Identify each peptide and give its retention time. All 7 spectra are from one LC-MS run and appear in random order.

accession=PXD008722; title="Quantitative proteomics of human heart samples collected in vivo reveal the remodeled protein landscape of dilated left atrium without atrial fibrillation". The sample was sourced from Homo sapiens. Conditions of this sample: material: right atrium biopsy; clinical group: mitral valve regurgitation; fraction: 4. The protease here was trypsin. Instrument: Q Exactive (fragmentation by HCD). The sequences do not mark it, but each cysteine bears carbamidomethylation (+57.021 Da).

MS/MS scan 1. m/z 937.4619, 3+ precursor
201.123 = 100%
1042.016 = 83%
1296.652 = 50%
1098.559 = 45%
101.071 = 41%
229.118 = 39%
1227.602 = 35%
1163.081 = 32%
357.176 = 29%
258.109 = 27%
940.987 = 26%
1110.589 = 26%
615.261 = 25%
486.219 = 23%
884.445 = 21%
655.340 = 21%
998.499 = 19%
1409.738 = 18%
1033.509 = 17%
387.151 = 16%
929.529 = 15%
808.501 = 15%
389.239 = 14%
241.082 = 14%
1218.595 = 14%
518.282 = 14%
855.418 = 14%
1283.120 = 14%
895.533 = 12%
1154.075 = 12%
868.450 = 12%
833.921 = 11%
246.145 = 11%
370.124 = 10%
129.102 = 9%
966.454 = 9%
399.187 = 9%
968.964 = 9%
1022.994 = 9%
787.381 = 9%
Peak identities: 101.071 [imm(Q)]; 129.102 [y1-H2O]; 201.123 [a2]; 229.118 [b2]; 258.109 [QE internal]; 357.176 [b3]; 387.151 [QEE internal]; 389.239 [y3]; 486.219 [b4]; 518.282 [y4]; 615.261 [b5]; 655.340 [y5]; 833.921 [y15(2+)]; 868.450 [y7]; 884.445 [y16(2+)]; 940.987 [y17(2+)]; 998.499 [y18(2+)]; 1033.509 [y19-NH3(2+)]; 1042.016 [y19(2+)]; 1098.559 [y20(2+)]; 1110.589 [y10]; 1154.075 [y21-H2O(2+)]; 1163.081 [y21(2+)]; 1218.595 [y22-H2O(2+)]; 1227.602 [y22(2+)]; 1283.120 [y23-NH3(2+)]; 1296.652 [y12]; 1409.738 [y13]
Likeliest peptide: N[+0.9840]LQEEISDLTEQLGEGGKNVHELEK
P(correct): 0.98
Recorded at 55.3 min

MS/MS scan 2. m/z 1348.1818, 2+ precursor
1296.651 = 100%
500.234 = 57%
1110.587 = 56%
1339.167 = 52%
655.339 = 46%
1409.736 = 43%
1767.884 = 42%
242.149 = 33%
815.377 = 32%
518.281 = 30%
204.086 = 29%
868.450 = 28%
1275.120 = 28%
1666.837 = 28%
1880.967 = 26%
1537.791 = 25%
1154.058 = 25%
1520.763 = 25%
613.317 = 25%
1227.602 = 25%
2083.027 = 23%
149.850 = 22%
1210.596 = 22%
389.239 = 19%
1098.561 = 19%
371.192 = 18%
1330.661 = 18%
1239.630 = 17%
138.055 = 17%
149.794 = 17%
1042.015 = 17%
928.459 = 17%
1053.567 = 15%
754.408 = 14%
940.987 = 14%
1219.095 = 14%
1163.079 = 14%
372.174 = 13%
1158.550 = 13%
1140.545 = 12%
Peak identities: 242.149 [b2]; 371.192 [b3]; 372.174 [EEI internal]; 389.239 [y3]; 500.234 [b4]; 518.281 [y4]; 613.317 [b5]; 655.339 [y5]; 754.408 [y6]; 815.377 [b7]; 868.450 [y7]; 928.459 [b8]; 940.987 [y17(2+)]; 1042.015 [y19(2+)]; 1053.567 [y9]; 1098.561 [y20(2+)]; 1110.587 [y10]; 1140.545 [b10-H2O]; 1154.058 [b21(2+)]; 1158.550 [b10]; 1163.079 [y21(2+)]; 1210.596 [b22(2+)]; 1219.095 [y22-NH3(2+)]; 1227.602 [y22(2+)]; 1239.630 [y11]; 1275.120 [b23(2+)]; 1296.651 [y12]; 1339.167 [precursor-H2O(2+)]; 1409.736 [y13]; 1520.763 [y14-NH3]; 1537.791 [y14]; 1666.837 [y15]; 1767.884 [y16]; 1880.967 [y17]; 2083.027 [y19]
Likeliest peptide: LQEEISDLTEQLGEGGKNVHELEK
P(correct): 0.90
Recorded at 48.5 min

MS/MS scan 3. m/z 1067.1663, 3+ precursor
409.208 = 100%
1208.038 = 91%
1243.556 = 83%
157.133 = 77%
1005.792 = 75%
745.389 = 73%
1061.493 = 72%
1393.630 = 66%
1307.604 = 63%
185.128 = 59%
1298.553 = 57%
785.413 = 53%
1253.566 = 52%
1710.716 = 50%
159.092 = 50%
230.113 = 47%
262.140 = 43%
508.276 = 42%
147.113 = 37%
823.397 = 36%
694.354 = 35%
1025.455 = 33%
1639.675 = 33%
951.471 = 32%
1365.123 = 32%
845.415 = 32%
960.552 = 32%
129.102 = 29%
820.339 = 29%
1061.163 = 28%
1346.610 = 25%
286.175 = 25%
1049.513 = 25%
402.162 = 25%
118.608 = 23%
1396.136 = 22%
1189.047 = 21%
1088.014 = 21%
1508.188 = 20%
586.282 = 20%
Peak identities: 129.102 [y1-H2O]; 147.113 [y1]; 157.133 [a2]; 159.092 [imm(W)]; 185.128 [b2]; 230.113 [TQ internal]; 262.140 [y2]; 286.175 [b3]; 402.162 [TQGN[+0.9840] internal]; 409.208 [y3]; 508.276 [y4]; 586.282 [b6]; 694.354 [y5]; 745.389 [b15(2+)]; 785.413 [b8]; 820.339 [y14(2+)]; 823.397 [y6]; 951.471 [b19(2+)]; 1005.792 [y28(3+)]; 1025.455 [y8]; 1061.163 [precursor-H2O(3+)]; 1061.493 [precursor-NH3(3+)]; 1088.014 [b22(2+)]; 1189.047 [b24(2+)]; 1208.038 [y22(2+)]; 1243.556 [y23(2+)]; 1253.566 [b25(2+)]; 1298.553 [y11]; 1307.604 [y24(2+)]; 1346.610 [b26(2+)]; 1365.123 [y25(2+)]; 1393.630 [y26(2+)]; 1396.136 [b27(2+)]; 1508.188 [y28(2+)]; 1639.675 [y14]; 1710.716 [y15]
Likeliest peptide: AITQGN[+0.9840]KAPARPAPDAPEDTGDSDEWVFDK
P(correct): 0.98
Recorded at 40.8 min

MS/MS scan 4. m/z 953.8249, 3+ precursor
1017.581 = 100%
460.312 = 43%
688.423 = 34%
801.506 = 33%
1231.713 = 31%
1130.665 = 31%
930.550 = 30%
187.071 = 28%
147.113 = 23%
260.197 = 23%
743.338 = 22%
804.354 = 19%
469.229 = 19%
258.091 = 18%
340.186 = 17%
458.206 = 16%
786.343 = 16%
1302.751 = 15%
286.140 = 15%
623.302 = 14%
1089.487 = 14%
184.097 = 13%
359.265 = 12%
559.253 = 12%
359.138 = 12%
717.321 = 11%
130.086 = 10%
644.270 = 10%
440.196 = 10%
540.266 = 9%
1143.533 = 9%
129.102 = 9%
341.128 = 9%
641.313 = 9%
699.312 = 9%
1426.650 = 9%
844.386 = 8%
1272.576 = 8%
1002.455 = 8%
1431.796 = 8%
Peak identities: 129.102 [y1-H2O]; 130.086 [y1-NH3]; 147.113 [y1]; 187.071 [b2]; 258.091 [PC internal]; 260.197 [y2]; 286.140 [b3]; 340.186 [PLE internal]; 341.128 [PCT-H2O internal]; 359.138 [PCT internal]; 359.265 [y3]; 458.206 [VPCT internal]; 460.312 [y4]; 469.229 [PLEE internal]; 540.266 [PLEEA internal]; 559.253 [PCTVT internal]; 641.313 [PLEEAT internal]; 644.270 [b6]; 688.423 [y5]; 743.338 [b7]; 801.506 [y6]; 844.386 [b8]; 930.550 [y7]; 1002.455 [b10]; 1017.581 [y8]; 1089.487 [b11]; 1130.665 [y9]; 1231.713 [y10]; 1302.751 [y11]; 1431.796 [y12]
Likeliest peptide: GEVPCTVTSASPLEEATLSELK[+100.0160]TVLK
P(correct): 0.90
Recorded at 58.7 min

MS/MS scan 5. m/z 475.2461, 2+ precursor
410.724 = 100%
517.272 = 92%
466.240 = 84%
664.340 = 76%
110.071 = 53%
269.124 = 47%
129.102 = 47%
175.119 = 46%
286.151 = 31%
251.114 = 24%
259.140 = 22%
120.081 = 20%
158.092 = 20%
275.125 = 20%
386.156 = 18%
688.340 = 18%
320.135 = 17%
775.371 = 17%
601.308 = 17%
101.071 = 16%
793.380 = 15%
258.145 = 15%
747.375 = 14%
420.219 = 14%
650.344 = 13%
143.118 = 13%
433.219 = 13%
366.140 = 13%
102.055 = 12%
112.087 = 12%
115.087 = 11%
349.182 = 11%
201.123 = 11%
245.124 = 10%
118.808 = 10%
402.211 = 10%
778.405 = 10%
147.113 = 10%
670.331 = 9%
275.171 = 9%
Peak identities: 102.055 [a1]; 112.087 [imm(R-NH3)]; 120.081 [imm(F)]; 158.092 [y1-NH3]; 175.119 [y1]; 245.124 [y2-NH3]; 259.140 [y5(2+)]; 269.124 [b2-NH3]; 286.151 [b2]; 349.182 [y3]; 402.211 [y4-H2O]; 410.724 [y7(2+)]; 420.219 [y4]; 433.219 [b3]; 466.240 [precursor-H2O(2+)]; 517.272 [y5]; 601.308 [b5]; 664.340 [y6]; 670.331 [b6-H2O]; 688.340 [b6]; 747.375 [a7]; 775.371 [b7]
Likeliest peptide: ERFPASSR
P(correct): 0.99
Recorded at 10.7 min

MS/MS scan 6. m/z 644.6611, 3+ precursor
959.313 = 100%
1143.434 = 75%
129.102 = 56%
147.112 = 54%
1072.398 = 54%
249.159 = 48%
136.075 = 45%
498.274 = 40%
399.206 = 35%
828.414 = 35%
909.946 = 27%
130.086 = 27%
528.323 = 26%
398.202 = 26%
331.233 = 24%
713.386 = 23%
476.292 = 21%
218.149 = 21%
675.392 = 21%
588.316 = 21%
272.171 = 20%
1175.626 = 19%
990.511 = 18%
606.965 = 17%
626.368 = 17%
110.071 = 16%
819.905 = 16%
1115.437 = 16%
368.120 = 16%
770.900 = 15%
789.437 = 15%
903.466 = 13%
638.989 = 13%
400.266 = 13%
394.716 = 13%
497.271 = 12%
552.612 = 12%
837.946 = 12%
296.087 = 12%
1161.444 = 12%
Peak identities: 110.071 [imm(H)]; 136.075 [imm(Y)]; 249.159 [a2]; 272.171 [y2]; 368.120 [DN[+0.9840]H internal]; 400.266 [y3]; 528.323 [y4]; 552.612 [y14(3+)]; 588.316 [y10(2+)]; 606.965 [y15(3+)]; 638.989 [precursor-NH3(3+)]; 675.392 [y5]; 713.386 [y12(2+)]; 770.900 [y13(2+)]; 789.437 [y6]; 819.905 [y14-NH3(2+)]; 828.414 [y14(2+)]; 909.946 [y15(2+)]; 990.511 [y8]; 1175.626 [y10]
Likeliest peptide: LYDN[+0.9840]HLGKSNNFQKPR
P(correct): 0.99
Recorded at 20.6 min

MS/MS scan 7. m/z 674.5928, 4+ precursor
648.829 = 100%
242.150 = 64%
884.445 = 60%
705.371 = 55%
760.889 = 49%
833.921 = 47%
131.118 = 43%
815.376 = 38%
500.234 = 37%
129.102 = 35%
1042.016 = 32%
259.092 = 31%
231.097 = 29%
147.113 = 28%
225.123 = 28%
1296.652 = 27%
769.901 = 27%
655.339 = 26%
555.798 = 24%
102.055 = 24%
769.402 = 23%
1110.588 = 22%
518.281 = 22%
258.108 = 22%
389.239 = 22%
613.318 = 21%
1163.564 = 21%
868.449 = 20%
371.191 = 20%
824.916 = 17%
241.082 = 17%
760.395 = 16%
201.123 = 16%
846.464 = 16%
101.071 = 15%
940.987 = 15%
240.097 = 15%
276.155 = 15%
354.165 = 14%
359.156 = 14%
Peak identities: 101.071 [imm(Q)]; 102.055 [imm(E)]; 129.102 [y1-H2O]; 147.113 [y1]; 201.123 [IS internal]; 225.123 [b2-NH3]; 231.097 [TE internal]; 240.097 [QE-H2O internal]; 241.082 [EE-H2O internal]; 242.150 [b2]; 258.108 [QE internal]; 259.092 [EE internal]; 276.155 [y2]; 354.165 [b3-NH3]; 359.156 [TEQ internal]; 371.191 [b3]; 389.239 [y3]; 500.234 [b4]; 518.281 [y4]; 555.798 [y10(2+)]; 613.318 [b5]; 648.829 [y12(2+)]; 655.339 [y5]; 705.371 [y13(2+)]; 760.395 [y14-H2O(2+)]; 760.889 [y14-NH3(2+)]; 769.402 [y14(2+)]; 769.901 [y14(2+)+i]; 815.376 [b7]; 824.916 [y15-H2O(2+)]; 833.921 [y15(2+)]; 868.449 [y7]; 884.445 [y16(2+)]; 940.987 [y17(2+)]; 1042.016 [y19(2+)]; 1110.588 [y10]; 1296.652 [y12]
Likeliest peptide: LQEEISDLTEQLGEGGKNVHELEK
P(correct): 0.99
Recorded at 48.5 min